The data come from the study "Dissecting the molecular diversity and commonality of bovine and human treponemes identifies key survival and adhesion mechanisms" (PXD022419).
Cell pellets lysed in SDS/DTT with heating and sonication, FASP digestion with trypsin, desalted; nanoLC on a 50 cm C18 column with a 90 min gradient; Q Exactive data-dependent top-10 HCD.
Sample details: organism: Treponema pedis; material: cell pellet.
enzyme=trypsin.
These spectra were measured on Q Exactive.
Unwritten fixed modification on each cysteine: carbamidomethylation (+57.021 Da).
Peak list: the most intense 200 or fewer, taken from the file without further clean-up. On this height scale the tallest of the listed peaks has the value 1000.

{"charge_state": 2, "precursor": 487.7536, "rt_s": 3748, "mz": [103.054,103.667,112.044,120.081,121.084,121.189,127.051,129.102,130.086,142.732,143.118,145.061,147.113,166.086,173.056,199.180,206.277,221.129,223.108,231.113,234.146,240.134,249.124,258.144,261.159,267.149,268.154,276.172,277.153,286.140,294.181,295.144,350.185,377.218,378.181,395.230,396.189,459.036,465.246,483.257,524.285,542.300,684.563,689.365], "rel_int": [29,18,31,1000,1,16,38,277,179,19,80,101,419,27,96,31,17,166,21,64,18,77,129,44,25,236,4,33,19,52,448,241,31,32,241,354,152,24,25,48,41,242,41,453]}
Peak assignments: 120.081 is Imm-F, 689.365 is y5, 294.181 is y2, 147.113 is y1, 395.230 is y3, 129.102 is y1-H2O, 542.300 is y4, 378.181 is internal-FFT-H2O, 295.144 is internal-FF, 267.149 is internal-FF-CO, 130.086 is y1-NH3, 221.129 is internal-FT-CO, 396.189 is internal-FFT, 249.124 is internal-FT, 145.061 is a2, 173.056 is b2, 231.113 is internal-FT-H2O, 286.140 is b3, 258.144 is a3, 524.285 is y4-H2O, 276.172 is y2-H2O, 377.218 is y3-H2O, 465.246 is internal-GIFF, 261.159 is internal-IF, 277.153 is y2-NH3, 268.154 is internal-FF-CO iso1, 121.084 is Imm-F iso1
ID: DGIFFTFK (0.99)
Formula: C49H67N9O12; Calculated monoisotopic mass: 973.4909 Da; Precursor mass error: +1.8 ppm; Bonds covered: 6 of 7; Neutral mass: 973.493 Da; Order not shown by the fragments: D1-G2